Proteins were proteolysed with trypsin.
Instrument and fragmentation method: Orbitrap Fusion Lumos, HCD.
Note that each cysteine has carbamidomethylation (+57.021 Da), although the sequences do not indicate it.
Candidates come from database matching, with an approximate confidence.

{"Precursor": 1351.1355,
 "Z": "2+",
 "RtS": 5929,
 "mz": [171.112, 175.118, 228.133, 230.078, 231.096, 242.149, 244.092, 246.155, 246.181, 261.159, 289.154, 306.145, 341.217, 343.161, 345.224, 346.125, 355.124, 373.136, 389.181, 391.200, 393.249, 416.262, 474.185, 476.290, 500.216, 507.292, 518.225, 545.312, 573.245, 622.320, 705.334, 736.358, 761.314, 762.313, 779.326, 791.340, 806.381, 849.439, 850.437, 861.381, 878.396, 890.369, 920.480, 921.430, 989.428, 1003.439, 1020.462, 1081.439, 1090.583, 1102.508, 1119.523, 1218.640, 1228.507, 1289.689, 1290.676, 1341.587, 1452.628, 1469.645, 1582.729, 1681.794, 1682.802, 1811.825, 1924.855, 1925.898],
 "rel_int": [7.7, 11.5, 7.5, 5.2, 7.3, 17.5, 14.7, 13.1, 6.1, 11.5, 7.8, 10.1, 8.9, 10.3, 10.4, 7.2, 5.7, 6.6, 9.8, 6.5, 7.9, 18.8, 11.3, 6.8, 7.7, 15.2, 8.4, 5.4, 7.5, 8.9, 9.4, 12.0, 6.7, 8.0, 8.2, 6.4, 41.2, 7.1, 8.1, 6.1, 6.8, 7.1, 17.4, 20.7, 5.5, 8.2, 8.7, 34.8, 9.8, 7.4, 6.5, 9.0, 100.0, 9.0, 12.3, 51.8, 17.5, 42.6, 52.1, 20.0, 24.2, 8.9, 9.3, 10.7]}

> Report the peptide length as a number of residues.
Number of residues: 23.

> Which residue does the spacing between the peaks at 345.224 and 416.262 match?
The peaks are 71.038 apart, matching alanine (A) with residue mass 71.037.

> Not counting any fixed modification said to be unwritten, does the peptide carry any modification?
No, there is none to report.

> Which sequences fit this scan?
LQTGFTENEVLQIFCDTCEAVAR
Match probability: 0.99
Not ruled out: none found

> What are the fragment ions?
y1 = 175.118, int. TE = 231.096, b2 = 242.149, int. EN = 244.092, y2 = 246.155, int. IF = 261.159, int. TGF = 306.145, int. NEV = 343.161, y3 = 345.224, int. ENE-H2O = 355.124, int. ENE = 373.136, y4 = 416.262, int. TENE = 474.185, y6 = 705.334, y7 = 806.381, b9-NH3 = 1003.439, b9 = 1020.462, y9 = 1081.439, b10-NH3 = 1102.508, b10 = 1119.523, y10 = 1228.507, y11 = 1341.587, y12-NH3 = 1452.628, y12 = 1469.645, y13 = 1582.729, y14 = 1681.794, y14+i = 1682.802
Probable second peptide in the scan: GILGYTEDQVVSCDFNSNSHSSTFDAGAGIALNDNFVK/3 at m/z 1350.62, with b2 = 171.112, y2 = 246.181, b4 = 341.217, y3 = 393.249, y4 = 507.292, y5 = 622.320, y6 = 736.358, y7 = 849.439, y8 = 920.480, y10 = 1090.583, y12 = 1218.640, y13 = 1289.689